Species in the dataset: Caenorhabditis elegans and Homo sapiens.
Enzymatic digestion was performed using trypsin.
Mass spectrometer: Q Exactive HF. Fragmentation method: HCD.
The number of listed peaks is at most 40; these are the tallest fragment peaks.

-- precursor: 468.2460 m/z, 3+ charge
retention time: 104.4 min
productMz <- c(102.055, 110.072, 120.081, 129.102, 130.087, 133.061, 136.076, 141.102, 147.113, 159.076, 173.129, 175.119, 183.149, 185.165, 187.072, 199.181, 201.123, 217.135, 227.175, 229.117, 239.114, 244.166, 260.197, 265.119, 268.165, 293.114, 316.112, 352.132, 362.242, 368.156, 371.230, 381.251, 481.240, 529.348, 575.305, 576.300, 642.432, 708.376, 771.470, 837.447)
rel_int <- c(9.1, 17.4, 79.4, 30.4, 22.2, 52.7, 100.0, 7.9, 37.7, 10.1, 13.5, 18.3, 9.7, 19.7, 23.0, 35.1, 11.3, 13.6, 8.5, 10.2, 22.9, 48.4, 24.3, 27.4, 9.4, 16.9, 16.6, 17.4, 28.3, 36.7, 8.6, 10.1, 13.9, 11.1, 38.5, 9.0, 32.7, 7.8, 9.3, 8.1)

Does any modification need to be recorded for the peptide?
None.

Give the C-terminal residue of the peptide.
K, that is, lysine.

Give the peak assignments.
[(102.055, "imm(E)"), (110.072, "imm(H)"), (120.081, "imm(F)"), (129.102, "y1-H2O"), (130.087, "y1-NH3"), (147.113, "y1"), (239.114, "b2"), (260.197, "y2"), (316.112, "internal GEE"), (368.156, "b3"), (371.230, "y3-H2O"), (481.240, "b4"), (575.305, "y5")]

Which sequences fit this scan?
THEIFSIGEELK, probability 99%

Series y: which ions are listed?
y1, y2 and y5.

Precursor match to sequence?
The calculated m/z comes out at 468.2453, for an error of +1.5 ppm.

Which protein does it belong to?
Phorbol-ester/DAG-type domain-containing protein (citk-1, Q9XVH4, Caenorhabditis elegans), residues 161 to 172.